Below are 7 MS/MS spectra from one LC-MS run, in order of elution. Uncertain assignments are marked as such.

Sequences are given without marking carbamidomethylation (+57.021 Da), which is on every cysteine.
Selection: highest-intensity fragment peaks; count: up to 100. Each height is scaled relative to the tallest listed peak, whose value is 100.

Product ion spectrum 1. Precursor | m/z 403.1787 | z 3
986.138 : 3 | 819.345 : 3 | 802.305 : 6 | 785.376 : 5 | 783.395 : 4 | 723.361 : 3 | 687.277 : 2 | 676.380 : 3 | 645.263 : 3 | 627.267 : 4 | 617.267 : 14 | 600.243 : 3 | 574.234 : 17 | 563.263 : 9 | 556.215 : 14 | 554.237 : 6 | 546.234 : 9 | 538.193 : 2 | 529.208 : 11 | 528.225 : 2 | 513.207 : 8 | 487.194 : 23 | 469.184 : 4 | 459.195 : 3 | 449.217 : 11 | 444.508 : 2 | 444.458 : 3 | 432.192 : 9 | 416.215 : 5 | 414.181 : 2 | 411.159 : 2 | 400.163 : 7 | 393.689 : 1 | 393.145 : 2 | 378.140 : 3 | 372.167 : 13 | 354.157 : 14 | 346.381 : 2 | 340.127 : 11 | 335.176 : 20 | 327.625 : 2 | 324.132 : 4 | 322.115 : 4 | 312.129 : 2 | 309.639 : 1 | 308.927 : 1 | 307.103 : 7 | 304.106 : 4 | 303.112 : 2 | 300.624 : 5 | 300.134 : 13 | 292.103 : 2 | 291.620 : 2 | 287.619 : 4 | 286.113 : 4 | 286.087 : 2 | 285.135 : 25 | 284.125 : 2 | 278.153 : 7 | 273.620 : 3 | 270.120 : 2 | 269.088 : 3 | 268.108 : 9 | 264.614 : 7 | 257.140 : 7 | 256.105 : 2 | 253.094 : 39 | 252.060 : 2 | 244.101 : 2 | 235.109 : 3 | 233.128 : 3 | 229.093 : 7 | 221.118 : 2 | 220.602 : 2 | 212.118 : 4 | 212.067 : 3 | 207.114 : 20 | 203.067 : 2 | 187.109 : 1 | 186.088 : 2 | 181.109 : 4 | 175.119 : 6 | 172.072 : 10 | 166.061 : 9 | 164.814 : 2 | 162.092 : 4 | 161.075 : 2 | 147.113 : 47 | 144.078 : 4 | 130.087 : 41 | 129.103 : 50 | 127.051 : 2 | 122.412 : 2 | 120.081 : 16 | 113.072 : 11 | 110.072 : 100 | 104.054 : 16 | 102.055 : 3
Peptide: SFHDSANNGMK
Probability: 0.99
Could also be: none
Elemental formula: C49H74N16O18S
Intensity explained: 71%
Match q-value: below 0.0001
Protein match: ABC transporter substrate-binding protein PnrA-like domain-containing protein (HMPREF9195_01189, A0AA87NRV4)
Position in protein: 45-55
Order not fixed by the main ion series: S1-F2
Fragment assignments: 147.11 [y1 +K], 278.15 [y2 +M], 335.18 [y3 +G], 449.22 [y4 +N], 563.26 [y5 +N], 235.11 [b2 +SF], 372.17 [b3 +H], 487.19 [b4 +D], 244.10 [b4^2], 287.62 [b5^2 +S], 645.26 [b6 +A], 129.10 [y1-H2O], 130.09 [y1-NH3], 432.19 [y4-NH3], 546.23 [y5-NH3], 273.62 [y5-NH3^2], 617.27 [y6-NH3], 354.16 [b3-H2O], 469.18 [b4-H2O], 556.22 [b5-H2O], 207.11 [a2], 144.08 [int(NG-CO)], 172.07 [int(NG)], 186.09 [int(AN)], 203.07 [int(DS)], 229.09 [int(NN)], 253.09 [int(HD)], 257.14 [int(FH-CO)], 285.14 [int(FH)], 286.11 [int(NNG)], 303.11 [int(NGM)], 322.12 [int(HDS-H2O)], 340.13 [int(HDS)], 400.16 [int(FHD)], 104.05 [Imm-M], 110.07 [Imm-H], 120.08 [Imm-F]

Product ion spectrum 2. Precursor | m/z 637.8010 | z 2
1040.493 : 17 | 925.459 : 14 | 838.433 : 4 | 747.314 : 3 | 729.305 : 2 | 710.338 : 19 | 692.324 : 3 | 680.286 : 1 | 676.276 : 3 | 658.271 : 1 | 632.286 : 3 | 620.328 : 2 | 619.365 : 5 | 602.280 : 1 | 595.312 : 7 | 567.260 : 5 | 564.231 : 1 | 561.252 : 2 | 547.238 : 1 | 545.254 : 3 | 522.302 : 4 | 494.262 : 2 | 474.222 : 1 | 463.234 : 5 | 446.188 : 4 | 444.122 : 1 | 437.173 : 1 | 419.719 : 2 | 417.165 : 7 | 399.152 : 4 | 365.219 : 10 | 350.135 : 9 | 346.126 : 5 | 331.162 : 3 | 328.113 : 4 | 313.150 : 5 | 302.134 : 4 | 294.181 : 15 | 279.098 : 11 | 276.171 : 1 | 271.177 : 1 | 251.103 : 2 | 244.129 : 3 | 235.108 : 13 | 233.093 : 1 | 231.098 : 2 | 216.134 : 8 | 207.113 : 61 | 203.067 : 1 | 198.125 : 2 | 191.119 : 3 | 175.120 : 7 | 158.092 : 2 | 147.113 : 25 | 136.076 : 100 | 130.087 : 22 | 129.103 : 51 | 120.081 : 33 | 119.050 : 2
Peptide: AYDSKDTEAFK
Probability: 0.99
Could also be: none
Elemental formula: C56H83N13O21
Intensity explained: 89%
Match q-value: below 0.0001
Protein match: Electron transfer flavoprotein subunit alpha (HMPREF9195_00090, A0AA87NNY1)
Position in protein: 2-12
Order not fixed by the main ion series: none
Fragment assignments: 147.11 [y1 +K], 294.18 [y2 +F], 365.22 [y3 +A], 494.26 [y4 +E], 595.31 [y5 +T], 710.34 [y6 +D], 838.43 [y7 +K], 419.72 [y7^2], 925.46 [y8 +S], 463.23 [y8^2], 1040.49 [y9 +D], 602.28 [y10^2 +Y], 235.11 [b2 +AY], 350.14 [b3 +D], 680.29 [b6 +SKD], 129.10 [y1-H2O], 130.09 [y1-NH3], 276.17 [y2-H2O], 692.32 [y6-H2O], 207.11 [a2], 198.13 [int(SK-H2O)], 203.07 [int(DS)], 216.13 [int(SK)], 231.10 [int(TE)], 244.13 [int(KD)], 251.10 [int(YD-CO)], 279.10 [int(YD)], 302.13 [int(TEA)], 313.15 [int(DSK-H2O)], 328.11 [int(DTE-H2O)], 331.16 [int(DSK)], 346.13 [int(DTE)], 417.17 [int(DTEA)], 446.19 [int(DSKD)], 474.22 [int(KDTE)], 120.08 [Imm-F], 136.08 [Imm-Y]

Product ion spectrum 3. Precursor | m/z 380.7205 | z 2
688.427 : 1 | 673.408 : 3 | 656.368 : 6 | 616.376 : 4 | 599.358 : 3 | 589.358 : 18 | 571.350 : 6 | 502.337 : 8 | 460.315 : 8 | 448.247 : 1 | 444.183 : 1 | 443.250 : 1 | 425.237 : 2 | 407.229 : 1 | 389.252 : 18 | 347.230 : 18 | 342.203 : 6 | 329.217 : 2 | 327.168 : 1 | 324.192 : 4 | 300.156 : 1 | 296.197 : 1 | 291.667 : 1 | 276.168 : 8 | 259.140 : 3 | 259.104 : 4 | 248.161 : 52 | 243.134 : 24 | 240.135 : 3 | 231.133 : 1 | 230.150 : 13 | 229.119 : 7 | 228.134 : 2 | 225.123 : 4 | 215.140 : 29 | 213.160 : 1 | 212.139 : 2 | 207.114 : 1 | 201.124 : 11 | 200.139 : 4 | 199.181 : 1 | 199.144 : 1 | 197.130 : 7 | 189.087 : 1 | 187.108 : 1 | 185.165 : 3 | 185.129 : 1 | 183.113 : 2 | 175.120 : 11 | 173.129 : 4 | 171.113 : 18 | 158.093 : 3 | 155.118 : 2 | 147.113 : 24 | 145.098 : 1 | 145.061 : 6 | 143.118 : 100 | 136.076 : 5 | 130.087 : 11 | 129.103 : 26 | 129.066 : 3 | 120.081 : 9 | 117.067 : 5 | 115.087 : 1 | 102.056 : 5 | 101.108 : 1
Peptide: SGNILTR
Probability: 0.99
Could also be: none
Elemental formula: C31H57N11O11
Intensity explained: 14%
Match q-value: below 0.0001
Protein match: Protein-export membrane protein SecG (HMPREF9195_00132, A0AA87TG01)
Position in protein: 49-55
Order not fixed by the main ion series: none
Fragment assignments: 175.12 [y1 +R], 276.17 [y2 +T], 389.25 [y3 +L], 502.34 [y4 +I], 616.38 [y5 +N], 673.41 [y6 +G], 145.06 [b2 +SG], 259.10 [b3 +N], 158.09 [y1-NH3], 259.14 [y2-NH3], 599.36 [y5-NH3], 117.07 [a2]
Probably co-isolated: AVEIVTK, charge 2, m/z 380.24; its peaks: 147.11 [y1], 171.11 [b2], 248.16 [y2], 300.16 [b3], 347.23 [y3], 460.32 [y4], 589.36 [y5], 688.43 [y6]

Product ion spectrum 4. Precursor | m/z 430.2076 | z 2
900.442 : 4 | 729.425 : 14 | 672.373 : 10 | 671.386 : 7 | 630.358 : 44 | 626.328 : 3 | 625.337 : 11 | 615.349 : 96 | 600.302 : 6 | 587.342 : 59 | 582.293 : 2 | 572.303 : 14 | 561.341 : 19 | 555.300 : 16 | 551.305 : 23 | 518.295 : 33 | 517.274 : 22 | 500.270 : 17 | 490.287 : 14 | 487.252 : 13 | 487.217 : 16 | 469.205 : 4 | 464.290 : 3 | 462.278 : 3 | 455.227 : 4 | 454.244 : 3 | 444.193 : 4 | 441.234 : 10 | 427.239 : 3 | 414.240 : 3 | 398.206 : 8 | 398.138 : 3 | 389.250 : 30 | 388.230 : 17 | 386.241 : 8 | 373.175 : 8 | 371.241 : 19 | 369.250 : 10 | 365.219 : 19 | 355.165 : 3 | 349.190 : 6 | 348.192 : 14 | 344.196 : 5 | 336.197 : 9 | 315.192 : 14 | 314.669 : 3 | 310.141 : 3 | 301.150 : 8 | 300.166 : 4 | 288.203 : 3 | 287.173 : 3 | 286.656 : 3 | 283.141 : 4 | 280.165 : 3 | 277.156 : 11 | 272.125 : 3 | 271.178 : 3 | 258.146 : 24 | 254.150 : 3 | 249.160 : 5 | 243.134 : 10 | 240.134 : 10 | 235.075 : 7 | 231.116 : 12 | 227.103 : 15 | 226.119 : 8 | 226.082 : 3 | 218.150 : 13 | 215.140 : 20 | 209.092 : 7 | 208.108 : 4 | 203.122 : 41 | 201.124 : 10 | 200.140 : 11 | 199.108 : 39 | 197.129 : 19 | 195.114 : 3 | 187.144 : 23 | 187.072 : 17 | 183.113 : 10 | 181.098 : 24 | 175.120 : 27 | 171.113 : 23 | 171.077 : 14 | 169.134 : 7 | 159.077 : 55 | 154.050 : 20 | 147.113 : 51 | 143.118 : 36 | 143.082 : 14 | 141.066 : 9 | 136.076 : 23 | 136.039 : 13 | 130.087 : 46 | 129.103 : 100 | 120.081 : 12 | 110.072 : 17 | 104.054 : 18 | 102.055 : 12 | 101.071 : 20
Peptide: SM[+15.9949]YLAMK
Probability: 0.50
Could also be: SM[+15.9949]YLMAK 0.40
Two adjacent residues could be the other way round.
Fragment assignments under the best match: 147.11 [y1 +K], 349.19 [y3 +AM], 462.28 [y4 +L], 625.34 [y5 +Y], 235.08 [b2 +SM[+15.9949]], 398.14 [b3 +Y], 129.10 [y1-H2O], 130.09 [y1-NH3], 171.08 [b2-CH4SO], 398.21 [precursor-CH4SO^2], 104.05 [Imm-M], 136.08 [Imm-Y]
Probably co-isolated: MVLEAAAR, charge 2, m/z 430.74; its peaks: 175.12 [y1], 231.12 [b2], 388.23 [y4], 517.27 [y5], 630.36 [y6], 729.43 [y7]

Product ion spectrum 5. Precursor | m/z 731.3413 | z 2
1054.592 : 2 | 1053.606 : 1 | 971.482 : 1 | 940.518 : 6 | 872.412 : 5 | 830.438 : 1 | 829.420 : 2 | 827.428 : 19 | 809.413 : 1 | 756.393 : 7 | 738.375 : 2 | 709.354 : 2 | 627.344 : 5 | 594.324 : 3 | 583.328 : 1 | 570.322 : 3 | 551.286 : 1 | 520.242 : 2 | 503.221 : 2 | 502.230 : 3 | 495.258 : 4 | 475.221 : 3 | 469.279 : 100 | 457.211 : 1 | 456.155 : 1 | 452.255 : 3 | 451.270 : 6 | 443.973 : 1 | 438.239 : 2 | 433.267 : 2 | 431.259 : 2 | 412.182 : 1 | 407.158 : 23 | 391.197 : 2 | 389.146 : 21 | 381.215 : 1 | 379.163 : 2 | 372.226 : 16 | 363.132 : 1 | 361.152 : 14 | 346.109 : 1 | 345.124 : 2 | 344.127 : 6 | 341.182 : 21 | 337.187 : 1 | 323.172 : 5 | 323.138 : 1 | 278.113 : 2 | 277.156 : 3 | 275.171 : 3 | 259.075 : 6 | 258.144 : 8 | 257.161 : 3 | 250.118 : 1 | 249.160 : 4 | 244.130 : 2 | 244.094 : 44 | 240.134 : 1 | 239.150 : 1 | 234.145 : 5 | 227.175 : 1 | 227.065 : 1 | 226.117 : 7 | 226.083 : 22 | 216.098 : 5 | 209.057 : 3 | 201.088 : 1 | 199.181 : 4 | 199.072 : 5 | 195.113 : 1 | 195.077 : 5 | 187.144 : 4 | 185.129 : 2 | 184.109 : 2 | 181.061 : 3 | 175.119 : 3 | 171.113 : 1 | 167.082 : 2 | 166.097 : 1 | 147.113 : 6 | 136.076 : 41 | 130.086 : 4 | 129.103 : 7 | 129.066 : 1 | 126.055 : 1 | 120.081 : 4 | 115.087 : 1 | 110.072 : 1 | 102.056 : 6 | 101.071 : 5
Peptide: QM[+15.9949]SQVYDVGGFSK
Probability: 0.98
Could also be: none
Elemental formula: C63H96N16O22S
Intensity explained: 18%
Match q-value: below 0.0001
Protein match: Ig-like domain-containing protein (HMPREF9195_01375, A0AA87TGB8)
Position in protein: 84-96
Order not fixed by the main ion series: Q1-S3
Fragment assignments: 147.11 [y1 +K], 234.15 [y2 +S], 381.22 [y3 +F], 438.24 [y4 +G], 495.26 [y5 +G], 594.32 [y6 +V], 709.35 [y7 +D], 872.41 [y8 +Y], 971.48 [y9 +V], 363.13 [b3 +QM[+15.9949]S], 129.10 [y1-H2O], 130.09 [y1-NH3], 259.08 [b2-NH3], 345.12 [b3-H2O], 346.11 [b3-NH3], 101.07 [a1], 120.08 [Imm-F], 136.08 [Imm-Y]
Probably co-isolated: ENYLIAEGTPPQK, charge 2, m/z 730.38; its peaks: 244.09 [b2], 275.17 [y2], 372.23 [y3], 407.16 [b3], 469.28 [y4], 520.24 [b4], 570.32 [y5], 627.34 [y6], 756.39 [y7], 827.43 [y8]

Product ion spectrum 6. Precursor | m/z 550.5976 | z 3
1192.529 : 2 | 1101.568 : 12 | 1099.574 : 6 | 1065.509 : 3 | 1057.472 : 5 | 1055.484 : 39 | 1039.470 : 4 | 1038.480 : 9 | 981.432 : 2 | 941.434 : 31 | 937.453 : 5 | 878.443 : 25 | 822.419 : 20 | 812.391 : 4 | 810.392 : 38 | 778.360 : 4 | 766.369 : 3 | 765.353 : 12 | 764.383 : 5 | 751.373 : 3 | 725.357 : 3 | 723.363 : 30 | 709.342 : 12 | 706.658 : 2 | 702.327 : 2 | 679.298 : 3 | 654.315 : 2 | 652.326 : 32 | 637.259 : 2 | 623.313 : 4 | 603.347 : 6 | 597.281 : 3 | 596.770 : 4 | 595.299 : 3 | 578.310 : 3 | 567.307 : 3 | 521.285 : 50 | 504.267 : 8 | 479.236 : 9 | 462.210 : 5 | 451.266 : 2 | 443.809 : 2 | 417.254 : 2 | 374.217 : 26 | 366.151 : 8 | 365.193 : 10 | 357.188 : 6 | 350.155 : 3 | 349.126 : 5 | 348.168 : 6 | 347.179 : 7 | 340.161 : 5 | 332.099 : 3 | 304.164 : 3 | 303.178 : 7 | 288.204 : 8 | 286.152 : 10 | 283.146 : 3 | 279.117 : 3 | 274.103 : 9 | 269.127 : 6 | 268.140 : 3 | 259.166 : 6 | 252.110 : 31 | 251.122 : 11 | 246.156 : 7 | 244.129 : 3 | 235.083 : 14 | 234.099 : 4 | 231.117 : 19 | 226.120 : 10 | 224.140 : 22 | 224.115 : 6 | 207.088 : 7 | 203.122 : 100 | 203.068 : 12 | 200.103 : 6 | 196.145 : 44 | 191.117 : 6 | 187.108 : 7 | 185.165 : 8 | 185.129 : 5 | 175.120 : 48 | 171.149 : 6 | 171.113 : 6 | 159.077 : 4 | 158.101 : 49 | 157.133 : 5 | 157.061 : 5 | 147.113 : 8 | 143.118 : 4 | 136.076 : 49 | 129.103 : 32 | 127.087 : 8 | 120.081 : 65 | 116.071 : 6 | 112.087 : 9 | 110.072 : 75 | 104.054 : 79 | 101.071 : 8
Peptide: MVINHNMSAMFAQR
Probability: 0.99
Could also be: none
Elemental formula: C69H112N22O19S3
Intensity explained: 59%
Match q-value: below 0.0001
Order not fixed by the main ion series: M1-V2, I3-N4
Fragment assignments: 175.12 [y1 +R], 303.18 [y2 +Q], 374.22 [y3 +A], 521.29 [y4 +F], 652.33 [y5 +M], 723.36 [y6 +A], 810.39 [y7 +S], 941.43 [y8 +M], 1055.48 [y9 +N], 1192.53 [y10 +H], 596.77 [y10^2], 231.12 [b2 +MV], 595.30 [b5 +INH], 709.34 [b6 +N], 286.15 [y2-NH3], 357.19 [y3-NH3], 462.21 [y8-H2O^2], 981.43 [b9-NH3], 203.12 [a2], 567.31 [a5], 159.08 [int(SA)], 200.10 [int(AQ)], 224.12 [int(NH-CO)], 251.12 [int(MF-CO)], 252.11 [int(NH)], 279.12 [int(MF)], 350.16 [int(AMF)], 365.19 [int(INH)], 366.15 [int(NHN)], 479.24 [int(INHN)], 101.07 [Imm-Q], 104.05 [Imm-M], 110.07 [Imm-H], 112.09 [Imm-R-NH3], 120.08 [Imm-F]

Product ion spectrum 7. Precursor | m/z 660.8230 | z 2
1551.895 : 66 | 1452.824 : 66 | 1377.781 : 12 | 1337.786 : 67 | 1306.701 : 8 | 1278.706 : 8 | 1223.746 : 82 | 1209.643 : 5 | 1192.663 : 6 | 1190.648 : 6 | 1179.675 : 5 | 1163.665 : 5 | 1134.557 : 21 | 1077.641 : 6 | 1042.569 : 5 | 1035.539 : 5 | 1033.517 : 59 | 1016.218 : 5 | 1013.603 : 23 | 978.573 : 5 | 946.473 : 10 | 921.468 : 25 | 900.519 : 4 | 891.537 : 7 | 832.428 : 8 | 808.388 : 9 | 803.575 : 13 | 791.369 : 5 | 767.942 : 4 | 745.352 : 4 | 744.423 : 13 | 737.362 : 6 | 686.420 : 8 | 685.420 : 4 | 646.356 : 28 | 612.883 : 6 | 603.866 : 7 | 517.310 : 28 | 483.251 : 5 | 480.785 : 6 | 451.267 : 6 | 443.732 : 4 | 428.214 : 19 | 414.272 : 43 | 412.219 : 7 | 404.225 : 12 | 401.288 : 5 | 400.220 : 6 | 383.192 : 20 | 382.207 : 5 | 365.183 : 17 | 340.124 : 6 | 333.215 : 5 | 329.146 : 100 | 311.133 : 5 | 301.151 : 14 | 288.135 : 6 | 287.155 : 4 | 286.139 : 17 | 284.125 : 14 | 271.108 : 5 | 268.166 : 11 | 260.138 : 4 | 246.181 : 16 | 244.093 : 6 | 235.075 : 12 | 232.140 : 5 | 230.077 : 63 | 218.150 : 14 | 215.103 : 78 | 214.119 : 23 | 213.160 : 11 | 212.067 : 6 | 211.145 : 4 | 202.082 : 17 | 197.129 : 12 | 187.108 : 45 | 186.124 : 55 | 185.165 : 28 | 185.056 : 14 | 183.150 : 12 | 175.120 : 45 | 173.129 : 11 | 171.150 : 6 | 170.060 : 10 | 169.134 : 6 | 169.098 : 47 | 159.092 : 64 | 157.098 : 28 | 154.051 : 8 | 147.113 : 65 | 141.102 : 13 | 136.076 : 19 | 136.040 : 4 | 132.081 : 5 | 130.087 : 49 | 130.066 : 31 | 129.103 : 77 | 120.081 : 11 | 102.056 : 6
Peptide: WTSNWELSAAR
Probability: 0.90
Could also be: none
Elemental formula: C59H85N17O18
Intensity explained: 15%
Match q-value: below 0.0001
Protein match: OmpA-like domain-containing protein (HMPREF9195_01566, A0AA87NPI7)
Position in protein: 174-184
Order not fixed by the main ion series: S8-A10
Fragment assignments: 175.12 [y1 +R], 404.23 [y4 +SAA], 517.31 [y5 +L], 646.36 [y6 +E], 832.43 [y7 +W], 946.47 [y8 +N], 1033.52 [y9 +S], 1134.56 [y10 +T], 288.14 [b2 +WT], 260.14 [a2], 102.06 [Imm-E], 159.09 [Imm-W]
Probably co-isolated: VDNVVDNPILRPSLNSVK, charge 3, m/z 660.37; its peaks: 147.11 [y1], 215.10 [b2], 246.18 [y2], 329.15 [b3], 333.22 [y3], 428.21 [b4], 744.42 [y7], 1223.75 [y11], 1337.79 [y12], 1452.82 [y13], 1551.90 [y14]

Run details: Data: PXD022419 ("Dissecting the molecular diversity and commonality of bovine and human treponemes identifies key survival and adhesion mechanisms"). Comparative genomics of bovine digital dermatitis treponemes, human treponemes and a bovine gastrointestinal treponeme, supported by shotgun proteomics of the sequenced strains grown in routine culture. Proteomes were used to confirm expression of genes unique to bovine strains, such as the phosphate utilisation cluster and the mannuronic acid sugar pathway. Sample details: material: cell pellet. The digesting enzyme was trypsin. Instrument: Q Exactive.